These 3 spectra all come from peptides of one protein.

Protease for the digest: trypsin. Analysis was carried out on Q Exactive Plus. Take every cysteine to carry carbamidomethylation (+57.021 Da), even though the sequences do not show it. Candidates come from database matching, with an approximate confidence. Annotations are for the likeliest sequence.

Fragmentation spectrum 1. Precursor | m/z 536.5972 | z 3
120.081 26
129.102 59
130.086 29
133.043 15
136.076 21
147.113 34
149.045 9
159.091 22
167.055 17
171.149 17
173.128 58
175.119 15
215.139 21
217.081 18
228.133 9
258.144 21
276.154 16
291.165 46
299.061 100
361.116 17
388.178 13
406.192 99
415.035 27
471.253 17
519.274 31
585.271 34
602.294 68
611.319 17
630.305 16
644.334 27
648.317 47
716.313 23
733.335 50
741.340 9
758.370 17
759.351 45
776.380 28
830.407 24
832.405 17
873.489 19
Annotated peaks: 129.102: y(1)-H2O | 130.086: y(1)-NH3 | 147.113: y(1) | 228.133: int. VQ | 291.165: y(3) | 361.116: int. DNM | 388.178: y(4)-H2O | 406.192: y(4) | 471.253: b(4) | 519.274: y(5) | 585.271: b(5)-NH3 | 602.294: b(5) | 630.305: y(6)-H2O | 648.317: y(6) | 716.313: b(6)-NH3 | 733.335: b(6) | 758.370: y(7)-H2O | 759.351: y(7)-NH3 | 776.380: y(7) | 832.405: b(7)
Candidates:
1) KIDNMMVQELDGSK (99%)

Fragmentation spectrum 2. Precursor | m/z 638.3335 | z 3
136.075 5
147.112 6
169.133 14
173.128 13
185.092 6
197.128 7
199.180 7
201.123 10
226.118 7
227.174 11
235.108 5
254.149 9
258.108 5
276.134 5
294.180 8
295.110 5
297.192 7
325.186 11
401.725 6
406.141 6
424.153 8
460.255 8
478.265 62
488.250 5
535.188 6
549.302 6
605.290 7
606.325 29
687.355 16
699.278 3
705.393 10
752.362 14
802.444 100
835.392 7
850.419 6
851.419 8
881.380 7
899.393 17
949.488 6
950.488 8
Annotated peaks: 147.112: y(1) | 169.133: int. VP-CO | 173.128: a(2) | 185.092: int. PS | 197.128: int. VP | 201.123: b(2) | 226.118: int. GAP | 235.108: int. SF | 254.149: int. PVG | 258.108: int. QE | 276.134: int. FQ | 294.180: y(2) | 295.110: int. FM(+15.99) | 325.186: int. PVGA | 401.725: y(8)++ | 406.141: int. EFM(+15.99)-H2O | 424.153: int. EFM(+15.99) | 460.255: y(4)-H2O | 478.265: y(4) | 549.302: y(5) | 605.290: b(5) | 606.325: y(6) | 705.393: y(7) | 752.362: b(6) | 802.444: y(8) | 835.392: b(7)-CH4SO | 881.380: b(7)-H2O | 899.393: b(7)
Candidates:
1) LSFQEFM(+15.99)IVPVGAPSFK (99%)

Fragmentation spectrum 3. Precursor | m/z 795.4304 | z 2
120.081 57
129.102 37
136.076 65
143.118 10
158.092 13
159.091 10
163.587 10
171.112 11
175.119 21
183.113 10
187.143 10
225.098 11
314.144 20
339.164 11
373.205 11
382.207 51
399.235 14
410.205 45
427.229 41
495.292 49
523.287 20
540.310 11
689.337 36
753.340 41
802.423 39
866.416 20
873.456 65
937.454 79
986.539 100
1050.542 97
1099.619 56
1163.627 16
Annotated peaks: 143.118: a(2) | 158.092: y(1)-NH3 | 171.112: b(2) | 175.119: y(1) | 314.144: int. GANA | 339.164: b(4)-NH3 | 399.235: a(5) | 410.205: b(5)-NH3 | 427.229: b(5) | 523.287: b(6)-NH3 | 540.310: b(6) | 689.337: y(6)-CH4SO | 753.340: y(6) | 802.423: y(7)-CH4SO | 866.416: y(7) | 873.456: y(8)-CH4SO | 937.454: y(8) | 986.539: y(9)-CH4SO | 1050.542: y(9) | 1099.619: y(10)-CH4SO | 1163.627: y(10)
Candidates:
1) LGANAILAISM(+15.99)AICR (99%)

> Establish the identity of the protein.
Enolase (ENO, A0A509AQ68).

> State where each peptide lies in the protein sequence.
KIDNMMVQELDGSK (89-102), LGANAILAISMAICR (112-126), LSFQEFMIVPVGAPSFK (171-187).

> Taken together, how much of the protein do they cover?
Sequence coverage is 10% (46 of 446 residues).